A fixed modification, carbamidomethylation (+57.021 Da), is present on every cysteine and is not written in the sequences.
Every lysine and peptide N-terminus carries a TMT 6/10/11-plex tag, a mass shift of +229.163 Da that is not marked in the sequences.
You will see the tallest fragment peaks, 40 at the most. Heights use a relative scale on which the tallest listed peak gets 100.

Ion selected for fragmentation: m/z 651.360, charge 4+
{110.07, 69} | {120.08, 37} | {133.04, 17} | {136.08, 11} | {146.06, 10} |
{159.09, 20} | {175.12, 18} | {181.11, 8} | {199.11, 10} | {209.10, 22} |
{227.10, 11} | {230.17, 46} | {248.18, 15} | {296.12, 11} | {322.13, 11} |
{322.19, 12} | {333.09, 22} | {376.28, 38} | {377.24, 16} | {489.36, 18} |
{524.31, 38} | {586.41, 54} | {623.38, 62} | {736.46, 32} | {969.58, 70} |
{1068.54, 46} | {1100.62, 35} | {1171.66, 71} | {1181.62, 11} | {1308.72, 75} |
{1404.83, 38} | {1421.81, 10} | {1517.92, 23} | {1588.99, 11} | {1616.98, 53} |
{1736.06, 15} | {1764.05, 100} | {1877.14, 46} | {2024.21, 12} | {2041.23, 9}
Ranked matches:
1. FFVLCGDLIHAMPGKPWR	near certain
Mods: only the fixed ones; Explained intensity: 60%; Bonds covered: 11 of 17; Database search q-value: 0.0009; Source protein: Serine/threonine-protein phosphatase CPPED1 (CPPED1, Q9BRF8); Location: 84-101; Taxon: Homo sapiens; Neutral mass: 2601.411 Da
What each peak is: 110.07: Imm-H, 120.08: Imm-F, 133.04: Imm-C(cam), 159.09: Imm-W, 175.12: y(1), 181.11: int. HA-CO, 209.10: int. HA, 230.17: cleaved tag, 322.19: int. IHA, 333.09: int. CGD, 377.24: b(1), 524.31: b(2), 623.38: b(3), 736.46: b(4), 969.58: y(6), 1068.54: b(7), 1100.62: y(7), 1171.66: y(8), 1181.62: b(8), 1308.72: y(9), 1421.81: y(10)

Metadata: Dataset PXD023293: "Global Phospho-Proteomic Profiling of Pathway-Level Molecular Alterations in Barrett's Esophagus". In terms of species, the sample is from Homo sapiens. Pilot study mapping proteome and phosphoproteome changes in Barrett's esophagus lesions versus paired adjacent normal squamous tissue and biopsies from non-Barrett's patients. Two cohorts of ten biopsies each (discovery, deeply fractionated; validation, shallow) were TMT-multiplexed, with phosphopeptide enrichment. Sample details: material: esophageal biopsy; multiplexed: Barrett's esophagus, paired adjacent normal and non-Barrett's control biopsies. Protease for the digest: trypsin. The mass spectrometer was Q Exactive HF-X. Fragment m/z values are singly charged equivalents where a charge could be assigned, and as recorded otherwise.